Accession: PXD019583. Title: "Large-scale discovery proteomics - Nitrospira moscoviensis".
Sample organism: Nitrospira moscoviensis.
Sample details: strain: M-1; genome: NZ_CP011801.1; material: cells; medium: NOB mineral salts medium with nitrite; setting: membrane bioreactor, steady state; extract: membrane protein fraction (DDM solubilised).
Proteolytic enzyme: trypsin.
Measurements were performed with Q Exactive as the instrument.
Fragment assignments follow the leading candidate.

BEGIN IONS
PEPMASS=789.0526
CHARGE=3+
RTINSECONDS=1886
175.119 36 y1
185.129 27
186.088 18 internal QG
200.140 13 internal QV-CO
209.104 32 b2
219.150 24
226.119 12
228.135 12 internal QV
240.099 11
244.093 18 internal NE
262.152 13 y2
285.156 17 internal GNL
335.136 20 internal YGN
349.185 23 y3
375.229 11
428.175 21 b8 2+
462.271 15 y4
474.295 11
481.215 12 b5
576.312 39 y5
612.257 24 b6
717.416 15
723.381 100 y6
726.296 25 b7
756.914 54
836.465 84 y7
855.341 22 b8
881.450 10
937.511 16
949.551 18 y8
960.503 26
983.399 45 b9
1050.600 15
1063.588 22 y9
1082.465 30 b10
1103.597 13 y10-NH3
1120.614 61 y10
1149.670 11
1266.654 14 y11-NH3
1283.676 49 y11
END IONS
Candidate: AHSQGMNEQVYGNLLFNLSSR
ID confidence: 99%
Modified residues: none; Chemical formula: C101H157N31O33S; Monoisotopic mass: 2364.1281 Da; Error: +3.3 ppm; Intensity explained: 77%; Bonds covered: 17 of 20; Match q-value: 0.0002; Protein: TonB-dependent receptor (NITMOv2_1614, A0A0K2GAR6); Measured neutral mass: 2364.136 Da
Probable second peptide in the scan: ALEEPIRQIVANAGGEGSVVVEK/3 at m/z 789.10, with 185.129 is b2 | 474.295 is y4 | 717.416 is y7 | 937.511 is b8 | 960.503 is y10 | 1050.600 is b9 | 1149.670 is b10